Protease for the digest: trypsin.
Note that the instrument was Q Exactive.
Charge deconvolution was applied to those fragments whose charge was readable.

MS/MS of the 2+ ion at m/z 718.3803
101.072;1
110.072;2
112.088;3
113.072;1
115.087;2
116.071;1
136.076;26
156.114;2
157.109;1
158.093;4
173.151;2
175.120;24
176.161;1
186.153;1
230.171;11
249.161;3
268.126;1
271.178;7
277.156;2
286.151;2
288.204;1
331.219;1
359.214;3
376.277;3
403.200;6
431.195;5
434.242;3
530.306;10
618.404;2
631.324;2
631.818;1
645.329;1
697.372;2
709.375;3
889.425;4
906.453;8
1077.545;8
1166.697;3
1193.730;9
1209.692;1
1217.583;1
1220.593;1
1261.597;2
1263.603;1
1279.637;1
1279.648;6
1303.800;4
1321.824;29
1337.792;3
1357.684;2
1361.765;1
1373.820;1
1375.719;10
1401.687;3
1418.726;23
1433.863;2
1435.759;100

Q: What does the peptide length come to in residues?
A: Residue count: 9.

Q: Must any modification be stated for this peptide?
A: Yes, report a TMT 6/10/11-plex tag on the N-terminus.

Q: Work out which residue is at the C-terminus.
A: The residue is arginine (R).

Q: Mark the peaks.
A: 101.072 -> immonium Q | 112.088 -> immonium R-NH3 | 157.109 -> y1-H2O | 158.093 -> y1-NH3 | 175.120 -> y1 | 230.171 -> tag ion | 286.151 -> y2-NH3 | 331.219 -> a1 | 359.214 -> b1 | 530.306 -> y4 | 631.324 -> b8++ | 645.329 -> y5 | 709.375 -> p-H2O++ | 889.425 -> b5-NH3 | 906.453 -> b5 | 1077.545 -> y8 | 1435.759 -> p

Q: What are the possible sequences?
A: [TMT6plex]-EFREDLNQR
Match confidence: 98%
Other possibilities: n/a